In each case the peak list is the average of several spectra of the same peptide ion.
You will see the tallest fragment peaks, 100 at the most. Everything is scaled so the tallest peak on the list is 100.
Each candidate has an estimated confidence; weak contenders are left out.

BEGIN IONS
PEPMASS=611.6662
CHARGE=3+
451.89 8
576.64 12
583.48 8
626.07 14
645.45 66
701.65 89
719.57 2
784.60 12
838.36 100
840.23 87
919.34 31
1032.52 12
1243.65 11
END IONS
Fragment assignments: 645.45 (y4); 919.34 (b6); 1032.52 (b7 +L); 784.60 (y5-17)
Top candidate: [TMT6plex]-NGTC[Carbamidomethyl]AWLRPDGK[TMT6plex]
Est. probability: 90%
Molecular formula: C74[13C]8H131N21[15N]2O22S | Share of listed intensity explained: 27% | Stretches of unproven order: N1-W6, P9-K12

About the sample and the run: Sampled organism(s): Zea mays. MS2 fragmentation method: CID. Low-resolution MS/MS; allow 0.5 m/z on fragment masses.